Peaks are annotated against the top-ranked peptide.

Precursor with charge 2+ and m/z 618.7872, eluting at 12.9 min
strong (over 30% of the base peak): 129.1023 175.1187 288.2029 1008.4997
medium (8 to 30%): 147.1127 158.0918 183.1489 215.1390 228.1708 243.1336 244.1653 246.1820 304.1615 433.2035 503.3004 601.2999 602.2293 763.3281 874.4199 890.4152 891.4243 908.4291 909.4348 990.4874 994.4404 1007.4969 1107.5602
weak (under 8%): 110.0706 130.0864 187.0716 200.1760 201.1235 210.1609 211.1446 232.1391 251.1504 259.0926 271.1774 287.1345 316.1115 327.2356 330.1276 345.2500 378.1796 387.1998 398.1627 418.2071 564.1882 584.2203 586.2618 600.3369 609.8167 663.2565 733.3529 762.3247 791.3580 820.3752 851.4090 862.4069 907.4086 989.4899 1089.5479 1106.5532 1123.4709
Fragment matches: y1 at 175.1187 | y2 at 232.1391 | y4 at 418.2071 | y7 at 733.3529 | y8 at 820.3752 | y9 at 907.4086 | y10 at 994.4404 | y11 at 1123.4709 | b2 at 243.1336 | b9 at 890.4152 | y1-NH3 at 158.0918 | y6-NH3 at 601.2999 | a2 at 215.1390
Match: IESSSDSLAN(deam)GR
Confidence in the match: 0.95
PTMs: deamidation on N10
Elemental formula: C48H81N15O23
Precursor error: -2.5 ppm
Intensity explained: 21%
Protein match: Basement membrane-specific heparan sulfate proteoglycan core protein (HSPG2, A0AAA9TDR0)
Neutral mass: 1235.560 Da
Order not shown by the fragments: D6-L8

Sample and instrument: The biological source of the sample is Bos taurus. Recorded for this sample: strain: Holstein; material: rumen epithelium. Digest: trypsin. These are HCD spectra acquired on Q Exactive HF.